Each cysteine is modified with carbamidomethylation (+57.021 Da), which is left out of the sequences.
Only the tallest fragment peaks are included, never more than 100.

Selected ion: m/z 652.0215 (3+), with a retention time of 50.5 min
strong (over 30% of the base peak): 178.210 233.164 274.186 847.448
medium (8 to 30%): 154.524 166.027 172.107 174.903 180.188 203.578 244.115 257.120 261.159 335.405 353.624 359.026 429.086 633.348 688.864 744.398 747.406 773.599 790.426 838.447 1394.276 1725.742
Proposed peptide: FINSVQLASHLANIGDVR
ID confidence: probable, 90%
Alternatives: none in contention
Calculated monoisotopic mass: 1953.0432 Da | Error: -0.3 ppm | Explained intensity: 53% | Cleavages seen: 5 of 17 | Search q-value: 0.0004 | Organism: Mycolicibacterium smegmatis | Precursor neutral mass: 1953.043 Da
Peak assignments:
233.164 → a2
261.159 → b2
274.186 → y2
633.348 → y12++
688.864 → y13-NH3++
744.398 → y7
790.426 → y15++
838.447 → y16-H2O++
847.448 → y16++

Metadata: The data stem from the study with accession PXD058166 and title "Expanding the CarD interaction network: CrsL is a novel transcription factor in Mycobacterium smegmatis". Sample species: Mycolicibacterium smegmatis. Digestion was done with trypsin. How were the spectra acquired? On Orbitrap Fusion Lumos, using HCD.